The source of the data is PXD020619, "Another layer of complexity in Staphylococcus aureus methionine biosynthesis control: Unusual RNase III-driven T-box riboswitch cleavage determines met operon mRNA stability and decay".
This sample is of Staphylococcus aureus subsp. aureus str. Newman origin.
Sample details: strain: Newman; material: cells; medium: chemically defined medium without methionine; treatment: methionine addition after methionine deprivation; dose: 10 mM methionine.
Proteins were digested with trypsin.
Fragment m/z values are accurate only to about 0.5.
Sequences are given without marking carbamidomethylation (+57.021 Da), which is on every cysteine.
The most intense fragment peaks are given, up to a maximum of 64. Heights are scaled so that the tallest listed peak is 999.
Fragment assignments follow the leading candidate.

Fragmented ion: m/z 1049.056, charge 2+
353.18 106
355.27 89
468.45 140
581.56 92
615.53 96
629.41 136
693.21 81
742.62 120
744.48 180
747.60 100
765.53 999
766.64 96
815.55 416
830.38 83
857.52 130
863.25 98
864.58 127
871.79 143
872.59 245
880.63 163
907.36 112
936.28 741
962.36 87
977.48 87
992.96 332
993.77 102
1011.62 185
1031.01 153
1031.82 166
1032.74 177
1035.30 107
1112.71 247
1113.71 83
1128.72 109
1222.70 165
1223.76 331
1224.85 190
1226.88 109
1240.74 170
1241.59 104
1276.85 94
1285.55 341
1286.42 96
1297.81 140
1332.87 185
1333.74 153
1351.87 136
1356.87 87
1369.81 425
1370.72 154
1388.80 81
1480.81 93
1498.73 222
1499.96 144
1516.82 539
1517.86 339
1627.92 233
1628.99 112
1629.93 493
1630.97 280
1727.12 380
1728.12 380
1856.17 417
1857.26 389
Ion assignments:
765.53	y6
880.63	y7 +D
1011.62	y8 +M
1112.71	y9 +T
1240.74	y10 +Q
1369.81	y11 +E
1516.82	y12 +F
1629.93	y13 +L
815.55	y13²⁺
936.28	y16²⁺ +GAI
992.96	y17²⁺ +L
355.27	b4
468.45	b5 +I
581.56	b6 +L
857.52	b8 +FE
1332.87	b12
1627.92	b14 +R[Label:13C(6)15N(4)]E
1727.12	b15 +V
1856.17	b16 +E
747.60	y6-H2O
1222.70	y10-H2O
863.25	y14-H2O²⁺
766.64	y6 isotope
1113.71	y9 isotope
1241.59	y10 isotope
1333.74	b12 isotope
1370.72	y11 isotope
1517.86	y12 isotope
1628.99	b14 isotope
1630.97	y13 isotope
1728.12	b15 isotope
1857.26	b16 isotope
What it could be:
1. ILGAILFEQTMDR[Label:13C(6)15N(4)]EVESK[Label:13C(6)15N(2)] (prob. 99%)
Modifications: a heavy SILAC label on R13 and a heavy SILAC label on K18 | Cleavages seen: 14 of 17 | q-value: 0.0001 | Taxon: Staphylococcus aureus | Neutral mass: 2096.097 Da